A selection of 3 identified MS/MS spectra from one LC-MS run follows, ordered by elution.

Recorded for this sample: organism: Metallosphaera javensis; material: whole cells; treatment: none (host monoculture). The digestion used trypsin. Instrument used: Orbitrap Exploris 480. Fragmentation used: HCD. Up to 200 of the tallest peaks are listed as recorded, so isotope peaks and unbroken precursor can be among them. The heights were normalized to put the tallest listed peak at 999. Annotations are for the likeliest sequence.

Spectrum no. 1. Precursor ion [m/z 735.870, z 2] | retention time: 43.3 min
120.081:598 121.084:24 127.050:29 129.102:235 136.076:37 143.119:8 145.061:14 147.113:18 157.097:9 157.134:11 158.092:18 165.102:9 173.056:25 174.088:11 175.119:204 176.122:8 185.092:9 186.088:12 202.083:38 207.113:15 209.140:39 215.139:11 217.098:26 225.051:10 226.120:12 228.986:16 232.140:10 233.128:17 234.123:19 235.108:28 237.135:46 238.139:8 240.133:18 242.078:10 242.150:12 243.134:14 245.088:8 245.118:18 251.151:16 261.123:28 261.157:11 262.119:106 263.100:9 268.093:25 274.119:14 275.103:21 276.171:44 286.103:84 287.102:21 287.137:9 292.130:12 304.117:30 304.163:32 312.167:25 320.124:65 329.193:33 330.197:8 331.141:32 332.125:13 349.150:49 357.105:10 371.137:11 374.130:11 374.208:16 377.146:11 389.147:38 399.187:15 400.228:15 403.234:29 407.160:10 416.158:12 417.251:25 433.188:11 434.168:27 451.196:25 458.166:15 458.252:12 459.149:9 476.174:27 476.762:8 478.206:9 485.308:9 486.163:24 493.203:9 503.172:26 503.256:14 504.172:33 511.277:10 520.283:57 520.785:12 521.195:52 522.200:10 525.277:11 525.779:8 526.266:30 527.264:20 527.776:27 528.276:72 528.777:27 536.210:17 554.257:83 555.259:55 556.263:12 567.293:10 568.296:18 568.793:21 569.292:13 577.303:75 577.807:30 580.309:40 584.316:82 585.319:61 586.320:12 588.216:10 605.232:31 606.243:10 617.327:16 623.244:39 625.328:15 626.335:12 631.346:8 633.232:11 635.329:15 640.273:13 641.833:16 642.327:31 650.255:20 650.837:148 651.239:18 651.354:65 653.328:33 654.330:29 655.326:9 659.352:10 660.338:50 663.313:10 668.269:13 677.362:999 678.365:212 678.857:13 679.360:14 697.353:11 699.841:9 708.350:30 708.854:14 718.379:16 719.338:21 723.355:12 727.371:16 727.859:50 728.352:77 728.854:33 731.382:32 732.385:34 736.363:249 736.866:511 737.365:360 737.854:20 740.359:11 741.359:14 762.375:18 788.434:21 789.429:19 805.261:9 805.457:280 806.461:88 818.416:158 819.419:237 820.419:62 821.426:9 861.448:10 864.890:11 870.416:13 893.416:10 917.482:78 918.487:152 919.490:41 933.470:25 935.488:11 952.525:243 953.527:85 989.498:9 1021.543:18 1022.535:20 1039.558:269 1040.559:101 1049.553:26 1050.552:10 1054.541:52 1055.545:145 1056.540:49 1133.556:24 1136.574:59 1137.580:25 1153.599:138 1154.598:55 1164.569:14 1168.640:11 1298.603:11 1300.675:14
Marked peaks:
175.119,y1
232.140,y2
329.193,y3
400.228,y4
584.316,y6
731.382,y7
818.416,y8
917.482,y9
1054.541,y10
527.776,y10^2
304.117,b3
554.257,b5
653.328,b6
740.359,b7
158.092,y1-17
312.167,y3-17
567.293,y6-17
286.103,b3-18
399.187,b4-18
526.266,a5
625.328,a6
226.120,APG internal
120.081,imm. F
121.084,imm. F 13C
176.122,y1 13C
330.197,y3 13C
555.259,b5 13C
556.263,b5 13C2
585.319,y6 13C
586.320,y6 13C2
626.335,a6 13C
654.330,b6 13C
Likeliest peptide: DSTIHVSFPSAPGR, firm
Share of listed intensity explained: 19% | Measured neutral mass: 1469.725 Da

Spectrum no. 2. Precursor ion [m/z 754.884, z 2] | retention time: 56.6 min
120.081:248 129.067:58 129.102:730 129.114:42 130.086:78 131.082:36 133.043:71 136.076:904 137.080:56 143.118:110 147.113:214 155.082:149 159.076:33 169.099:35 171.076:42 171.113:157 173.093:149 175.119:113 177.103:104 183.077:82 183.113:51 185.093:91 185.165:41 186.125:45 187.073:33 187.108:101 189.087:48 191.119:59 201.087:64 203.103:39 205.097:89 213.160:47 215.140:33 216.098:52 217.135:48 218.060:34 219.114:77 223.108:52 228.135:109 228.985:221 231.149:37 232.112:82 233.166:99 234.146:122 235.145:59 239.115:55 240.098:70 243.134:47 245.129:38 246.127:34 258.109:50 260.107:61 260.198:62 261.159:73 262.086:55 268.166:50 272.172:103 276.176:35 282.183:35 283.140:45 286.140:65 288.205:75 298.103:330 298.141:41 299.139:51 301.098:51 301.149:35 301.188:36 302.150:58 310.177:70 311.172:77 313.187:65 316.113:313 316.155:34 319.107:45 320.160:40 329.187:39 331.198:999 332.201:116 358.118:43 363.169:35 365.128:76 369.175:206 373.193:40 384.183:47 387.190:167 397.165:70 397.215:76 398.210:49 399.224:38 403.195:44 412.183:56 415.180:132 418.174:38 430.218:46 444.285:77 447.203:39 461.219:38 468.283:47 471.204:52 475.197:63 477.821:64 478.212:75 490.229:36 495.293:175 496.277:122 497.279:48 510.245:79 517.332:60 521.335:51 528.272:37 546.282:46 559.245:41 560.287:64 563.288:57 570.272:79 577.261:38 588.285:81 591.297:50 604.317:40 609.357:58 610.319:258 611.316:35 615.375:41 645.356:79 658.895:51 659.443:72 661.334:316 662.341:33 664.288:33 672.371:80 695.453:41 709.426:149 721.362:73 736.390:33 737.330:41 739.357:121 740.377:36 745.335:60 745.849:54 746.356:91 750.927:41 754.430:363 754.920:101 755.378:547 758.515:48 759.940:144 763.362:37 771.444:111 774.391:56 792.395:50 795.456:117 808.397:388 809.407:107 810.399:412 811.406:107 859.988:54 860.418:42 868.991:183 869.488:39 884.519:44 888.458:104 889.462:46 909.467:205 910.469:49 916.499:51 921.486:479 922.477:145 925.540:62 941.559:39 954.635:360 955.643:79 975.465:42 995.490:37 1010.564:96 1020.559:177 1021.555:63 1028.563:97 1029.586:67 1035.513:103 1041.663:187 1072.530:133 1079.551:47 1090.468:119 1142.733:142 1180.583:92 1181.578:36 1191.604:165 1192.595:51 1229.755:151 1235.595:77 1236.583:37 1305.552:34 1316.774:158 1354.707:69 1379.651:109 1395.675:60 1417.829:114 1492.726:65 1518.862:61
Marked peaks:
147.113,y1
234.146,y2
331.198,y3
444.285,y4
604.317,y5
661.334,y6
808.397,y7
921.486,y8
1020.559,y9
1180.583,y10
1395.675,y13
171.113,b2
228.135,b3
329.187,b4
588.285,b6
129.102,y1-18
130.086,y1-17
313.187,y3-18
311.172,b4-18
471.204,b5-18
570.272,b6-18
143.118,a2
301.188,a4
560.287,a6
216.098,GGT internal
301.098,GTC(+57.02)-18 internal
319.107,GTC(+57.02) internal
365.128,FGC(+57.02) internal
373.193,C(+57.02)VL internal
418.174,GTC(+57.02)V internal
478.212,LFGC(+57.02) internal
120.081,imm. F
133.043,imm. C(cam)
332.201,y3 13C
662.341,y6 13C
809.407,y7 13C
1021.555,y9 13C
1181.578,y10 13C
Likeliest peptide: LGGTC(+57.02)VLFGC(+57.02)IPSK, firm
Share of listed intensity explained: 28% | Measured neutral mass: 1507.753 Da
Another precursor seems to contribute: KFPGLEVLGSYYVAEDGKYK (3+), giving y2 310.177, y4 495.293, y5 610.319, b6 672.371, b7 771.444, y7 810.399, y8 909.467, y9 1072.530, y10 1235.595, b12 1354.707, y12 1379.651, y13 1492.726

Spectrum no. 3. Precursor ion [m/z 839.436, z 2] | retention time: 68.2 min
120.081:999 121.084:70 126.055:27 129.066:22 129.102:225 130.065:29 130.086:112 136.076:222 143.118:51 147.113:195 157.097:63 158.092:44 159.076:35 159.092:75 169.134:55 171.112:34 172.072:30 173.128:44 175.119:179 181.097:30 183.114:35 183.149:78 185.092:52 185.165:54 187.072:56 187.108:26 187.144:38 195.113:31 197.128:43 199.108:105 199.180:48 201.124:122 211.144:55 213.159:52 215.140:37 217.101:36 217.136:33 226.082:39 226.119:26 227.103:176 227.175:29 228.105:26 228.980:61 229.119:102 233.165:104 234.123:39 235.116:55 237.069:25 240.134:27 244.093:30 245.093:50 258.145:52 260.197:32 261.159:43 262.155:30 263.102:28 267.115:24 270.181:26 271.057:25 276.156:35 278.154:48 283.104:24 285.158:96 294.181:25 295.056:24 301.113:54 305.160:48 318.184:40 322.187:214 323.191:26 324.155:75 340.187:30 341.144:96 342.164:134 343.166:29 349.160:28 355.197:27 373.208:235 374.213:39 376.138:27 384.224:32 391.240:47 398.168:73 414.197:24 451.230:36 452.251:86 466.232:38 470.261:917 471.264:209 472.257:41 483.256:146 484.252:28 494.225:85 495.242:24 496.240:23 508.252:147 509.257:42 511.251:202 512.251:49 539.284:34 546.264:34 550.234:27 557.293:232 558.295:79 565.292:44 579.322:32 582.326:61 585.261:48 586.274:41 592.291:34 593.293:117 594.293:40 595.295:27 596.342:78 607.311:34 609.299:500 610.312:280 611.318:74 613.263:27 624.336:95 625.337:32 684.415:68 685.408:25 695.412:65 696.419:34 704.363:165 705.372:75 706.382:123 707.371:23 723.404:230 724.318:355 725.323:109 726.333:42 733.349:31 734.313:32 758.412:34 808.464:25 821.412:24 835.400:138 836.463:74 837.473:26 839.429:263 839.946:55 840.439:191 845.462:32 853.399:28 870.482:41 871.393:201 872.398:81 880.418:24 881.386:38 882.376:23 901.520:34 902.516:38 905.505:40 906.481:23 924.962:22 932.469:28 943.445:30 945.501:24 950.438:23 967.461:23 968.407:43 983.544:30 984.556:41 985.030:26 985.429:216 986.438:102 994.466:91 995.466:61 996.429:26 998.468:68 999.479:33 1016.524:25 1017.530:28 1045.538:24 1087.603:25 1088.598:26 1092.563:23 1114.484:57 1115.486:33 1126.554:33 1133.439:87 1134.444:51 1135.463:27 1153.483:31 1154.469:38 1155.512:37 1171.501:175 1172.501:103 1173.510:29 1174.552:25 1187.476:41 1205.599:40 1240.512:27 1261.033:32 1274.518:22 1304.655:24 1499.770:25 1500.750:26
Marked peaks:
147.113,y1
278.154,y2
391.240,y3
684.415,y6
261.159,b2
318.184,b3
586.274,b5
733.349,b6
880.418,b7
994.466,b8
546.264,b9^2
129.102,y1-18
130.086,y1-17
233.165,a2
120.081,imm. F
121.084,imm. F 13C
995.466,b8 13C
Likeliest peptide: FLGMHFFNPPVLMK, firm
Share of listed intensity explained: 15% | Measured neutral mass: 1676.857 Da